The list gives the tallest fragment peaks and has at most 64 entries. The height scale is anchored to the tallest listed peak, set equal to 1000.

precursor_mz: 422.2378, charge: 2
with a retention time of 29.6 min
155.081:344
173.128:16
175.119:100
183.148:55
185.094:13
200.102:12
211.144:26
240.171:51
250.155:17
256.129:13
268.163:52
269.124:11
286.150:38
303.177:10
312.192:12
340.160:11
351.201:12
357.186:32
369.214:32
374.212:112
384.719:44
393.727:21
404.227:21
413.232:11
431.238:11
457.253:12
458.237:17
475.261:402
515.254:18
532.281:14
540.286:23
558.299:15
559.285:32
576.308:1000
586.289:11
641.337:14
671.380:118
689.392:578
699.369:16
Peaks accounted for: 175.119 y1 +R; 303.177 y2 +Q; 374.212 y3 +A; 475.261 y4 +T; 576.308 y5 +T; 689.392 y6 +L; 393.727 y7^2+ +P; 155.081 b2 +GP; 268.163 b3 +L; 369.214 b4 +T; 286.150 y2-NH3; 357.186 y3-NH3; 457.253 y4-H2O; 458.237 y4-NH3; 558.299 y5-H2O; 559.285 y5-NH3; 671.380 y6-H2O; 384.719 y7-H2O^2+; 250.155 b3-H2O; 351.201 b4-H2O; 240.171 a3; 413.232 p-H2O^2+; 183.148 int. PL-CO; 200.102 int. AQ; 211.144 int. PL; 312.192 int. PLT
What it could be:
1. GPLTTAQR (confidence 99%)
Mods: none
Matched intensity: 94%
Backbone bonds with an ion: 7 of 7

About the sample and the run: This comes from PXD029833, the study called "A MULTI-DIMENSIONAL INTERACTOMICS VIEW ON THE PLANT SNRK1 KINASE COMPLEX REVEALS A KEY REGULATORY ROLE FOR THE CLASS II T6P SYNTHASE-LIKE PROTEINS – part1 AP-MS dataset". The biological material was derived from Arabidopsis thaliana. Digested with trypsin.